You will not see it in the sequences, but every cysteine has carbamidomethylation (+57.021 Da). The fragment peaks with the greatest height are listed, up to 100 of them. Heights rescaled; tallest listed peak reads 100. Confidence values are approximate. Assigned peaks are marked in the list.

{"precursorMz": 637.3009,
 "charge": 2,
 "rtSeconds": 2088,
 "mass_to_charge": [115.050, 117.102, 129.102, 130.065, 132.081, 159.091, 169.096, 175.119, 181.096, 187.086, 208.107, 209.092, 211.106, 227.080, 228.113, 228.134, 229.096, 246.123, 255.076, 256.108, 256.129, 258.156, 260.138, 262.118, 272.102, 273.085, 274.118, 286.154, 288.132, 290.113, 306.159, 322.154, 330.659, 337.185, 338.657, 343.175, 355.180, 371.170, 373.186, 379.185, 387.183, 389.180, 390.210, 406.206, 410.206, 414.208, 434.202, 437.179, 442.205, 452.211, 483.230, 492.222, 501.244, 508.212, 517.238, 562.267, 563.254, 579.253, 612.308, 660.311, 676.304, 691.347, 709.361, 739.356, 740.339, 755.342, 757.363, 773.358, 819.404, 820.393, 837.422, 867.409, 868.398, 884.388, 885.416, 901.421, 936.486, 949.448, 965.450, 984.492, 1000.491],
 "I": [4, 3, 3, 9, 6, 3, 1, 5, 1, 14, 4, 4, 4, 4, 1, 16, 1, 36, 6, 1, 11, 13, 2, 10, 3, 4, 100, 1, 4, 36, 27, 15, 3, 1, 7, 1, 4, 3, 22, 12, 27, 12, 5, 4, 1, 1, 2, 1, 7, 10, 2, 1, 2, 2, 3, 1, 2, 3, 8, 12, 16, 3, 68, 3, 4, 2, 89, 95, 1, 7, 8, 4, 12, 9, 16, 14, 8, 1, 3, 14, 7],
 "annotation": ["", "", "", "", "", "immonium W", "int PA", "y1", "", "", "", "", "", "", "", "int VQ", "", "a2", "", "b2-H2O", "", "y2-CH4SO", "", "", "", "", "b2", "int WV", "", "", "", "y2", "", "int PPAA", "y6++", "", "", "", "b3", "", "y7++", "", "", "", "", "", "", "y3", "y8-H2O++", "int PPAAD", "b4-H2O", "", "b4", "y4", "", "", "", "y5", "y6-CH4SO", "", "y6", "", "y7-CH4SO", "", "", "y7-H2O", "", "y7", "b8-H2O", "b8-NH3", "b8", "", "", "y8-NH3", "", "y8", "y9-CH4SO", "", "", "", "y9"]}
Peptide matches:
1. SWVQPPAADM(ox)R (prob. 0.95)
PTMs: oxidation on M10; Order not fixed by the main ion series: S1-W2

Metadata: The sample material stems from Homo sapiens. Digestion was done with trypsin. Acquired with HCD fragmentation.